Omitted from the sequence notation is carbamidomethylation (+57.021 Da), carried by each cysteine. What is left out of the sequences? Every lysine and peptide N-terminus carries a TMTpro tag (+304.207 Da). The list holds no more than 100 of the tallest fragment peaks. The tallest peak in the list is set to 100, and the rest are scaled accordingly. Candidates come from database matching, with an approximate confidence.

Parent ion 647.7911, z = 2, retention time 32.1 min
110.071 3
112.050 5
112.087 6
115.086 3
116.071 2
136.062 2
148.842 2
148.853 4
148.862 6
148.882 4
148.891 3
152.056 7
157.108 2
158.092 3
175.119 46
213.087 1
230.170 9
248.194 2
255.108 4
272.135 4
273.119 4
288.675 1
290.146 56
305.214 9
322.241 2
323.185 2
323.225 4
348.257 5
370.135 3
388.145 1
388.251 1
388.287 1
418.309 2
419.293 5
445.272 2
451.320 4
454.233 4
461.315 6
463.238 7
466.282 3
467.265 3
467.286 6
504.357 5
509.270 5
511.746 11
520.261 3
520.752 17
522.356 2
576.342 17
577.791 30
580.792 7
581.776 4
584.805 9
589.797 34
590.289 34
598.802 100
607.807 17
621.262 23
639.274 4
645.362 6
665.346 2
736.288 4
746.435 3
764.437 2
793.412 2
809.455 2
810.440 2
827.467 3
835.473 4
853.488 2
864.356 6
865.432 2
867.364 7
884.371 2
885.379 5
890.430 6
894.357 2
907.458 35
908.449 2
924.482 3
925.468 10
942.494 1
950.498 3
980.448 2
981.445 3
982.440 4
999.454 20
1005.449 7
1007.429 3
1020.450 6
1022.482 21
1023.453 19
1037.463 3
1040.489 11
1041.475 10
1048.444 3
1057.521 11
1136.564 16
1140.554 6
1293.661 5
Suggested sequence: RDS[Phospho]FDDR (99%)
Molecular formula: C44[13C]7H81N14[15N]2O21P
Precursor mass error: +0.1 ppm
Matched intensity: 43%
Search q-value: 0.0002
Annotation: immonium R-NH3 = 112.087, y1-H2O = 157.108, y1-NH3 = 158.092, y1 = 175.119, y2-H2O = 272.135, y2-NH3 = 273.119, y2 = 290.146, tag ion = 305.214, y3-NH3 = 388.145, b5-H3PO4++ = 454.233, b1 = 461.315, b6-H3PO4++ = 511.746, b2 = 576.342, p-H3PO4++ = 598.802, y5-H3PO4 = 621.262, p-NH3++ = 639.274, b3-H3PO4 = 645.362, y6-H3PO4 = 736.288, b5-H3PO4 = 907.458, b6-H3PO4 = 1022.482

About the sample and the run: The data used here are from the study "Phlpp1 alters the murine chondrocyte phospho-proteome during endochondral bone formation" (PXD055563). The sample was prepared from Mus musculus. The sample: material: chondrocytes; extract: phosphopeptide enriched (Fe-NTA); fraction: 03. The peptides result from digestion with trypsin. Data were collected on Orbitrap Fusion Lumos.